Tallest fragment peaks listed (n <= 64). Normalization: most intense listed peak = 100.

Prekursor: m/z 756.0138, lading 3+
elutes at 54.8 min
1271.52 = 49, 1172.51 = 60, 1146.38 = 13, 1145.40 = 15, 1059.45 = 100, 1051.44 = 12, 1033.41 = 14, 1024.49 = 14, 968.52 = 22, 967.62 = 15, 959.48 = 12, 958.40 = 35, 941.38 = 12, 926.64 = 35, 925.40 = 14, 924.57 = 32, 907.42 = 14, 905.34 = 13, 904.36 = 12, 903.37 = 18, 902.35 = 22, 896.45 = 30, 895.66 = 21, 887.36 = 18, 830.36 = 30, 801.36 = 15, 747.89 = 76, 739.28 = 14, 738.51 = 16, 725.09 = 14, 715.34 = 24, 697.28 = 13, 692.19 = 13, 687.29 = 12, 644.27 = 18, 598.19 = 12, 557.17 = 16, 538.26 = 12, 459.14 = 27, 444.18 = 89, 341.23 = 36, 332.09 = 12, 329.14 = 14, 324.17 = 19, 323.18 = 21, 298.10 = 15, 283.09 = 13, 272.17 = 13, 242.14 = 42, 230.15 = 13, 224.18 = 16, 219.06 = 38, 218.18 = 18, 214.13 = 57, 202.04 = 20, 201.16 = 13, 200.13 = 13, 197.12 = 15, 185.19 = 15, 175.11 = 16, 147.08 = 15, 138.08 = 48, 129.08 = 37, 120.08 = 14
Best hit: AM(ox)LSGPGQFSENETNEVHFR
ID confidence: confident
Mods: oxidation on M2; Molecular formula: C96H144N28O34S; Calculated mass: 2265.0120 Da; Precursor error: +3.3 ppm; Explained intensity: 17%; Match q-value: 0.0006; Protein match: Elongin-C (A0A913XKJ3); Position in protein: 54-73; Protein's organism: Exaiptasia diaphana; Order taken from the database: A1-M2, G5-F9, S10-E11, N12-E13, E16-V17, H18-F19
Explained peaks:
y1 175.11
y3 459.14
y3^2 230.15
y5 687.29
y6 801.36
y7 902.35
y9 1145.40
y16^2 924.57
y18^2 1024.49
b2 219.06
b3 332.09
b9 905.34
imm. F 120.08
y9 isotope 1146.38

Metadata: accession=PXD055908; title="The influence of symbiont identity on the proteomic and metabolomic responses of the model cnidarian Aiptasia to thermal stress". The biological material was derived from Exaiptasia diaphana. Experimental condition: material: host tissue fraction (symbionts removed). The enzyme used for digestion was trypsin. Run on Orbitrap Fusion Lumos, fragmented with HCD. Fragment m/z values are accurate only to about 0.5.